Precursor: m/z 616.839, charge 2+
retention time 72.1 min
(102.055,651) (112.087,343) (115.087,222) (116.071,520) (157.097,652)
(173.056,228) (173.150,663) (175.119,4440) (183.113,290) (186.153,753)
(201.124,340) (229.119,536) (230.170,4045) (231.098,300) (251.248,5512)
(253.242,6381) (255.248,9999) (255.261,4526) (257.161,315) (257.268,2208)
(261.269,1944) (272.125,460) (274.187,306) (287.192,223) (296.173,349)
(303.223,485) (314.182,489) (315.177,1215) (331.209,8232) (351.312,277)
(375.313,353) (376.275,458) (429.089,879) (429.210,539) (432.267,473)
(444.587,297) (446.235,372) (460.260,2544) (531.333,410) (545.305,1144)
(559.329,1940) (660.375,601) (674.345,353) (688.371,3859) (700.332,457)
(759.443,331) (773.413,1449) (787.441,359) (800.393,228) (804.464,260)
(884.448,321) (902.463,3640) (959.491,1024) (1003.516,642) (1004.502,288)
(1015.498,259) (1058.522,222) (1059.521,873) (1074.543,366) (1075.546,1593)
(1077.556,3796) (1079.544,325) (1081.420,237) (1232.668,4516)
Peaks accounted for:
- 175.119: y1 +R
- 274.187: y2 +V
- 331.209: y3 +G
- 446.235: y4 +D
- 545.305: y5 +V
- 674.345: y6 +E
- 773.413: y7 +V
- 460.260: b2 +(+229.16)-TE
- 559.329: b3 +V
- 688.371: b4 +E
- 787.441: b5 +V
- 902.463: b6 +D
- 959.491: b7 +G
- 257.161: y2-NH3
- 314.182: y3-NH3
- 429.210: y4-NH3
- 884.448: b6-H2O
- 303.223: a1
- 432.267: a2
- 531.333: a3
- 660.375: a4
- 759.443: a5
- 1232.668: precursor
- 272.125: int. VDG
- 102.055: immonium E
- 112.087: immonium R-NH3
- 230.170: intact tag
What it could be:
1. (+229.16)-TEVEVDGVR (confidence 99%)
Modifications: a TMT 6/10/11-plex tag on the N-terminus; Molecular formula: C49[13C]4H90N13[15N]O19; Intensity explained: 47%; Bond coverage: 7 of 8; Measured neutral mass: 1231.663 Da

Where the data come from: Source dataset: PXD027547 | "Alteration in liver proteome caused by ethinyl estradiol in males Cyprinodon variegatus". This one is from Cyprinodon variegatus. Recorded for this sample: run type: fraction series; material: liver; sex: male; TMT mix: 5 ethinyl estradiol 100 ng/L pools and 5 solvent control (DMSO) pools; time: 7 days exposure. Protein digestion was performed with trypsin. These spectra were measured on LTQ Orbitrap Elite.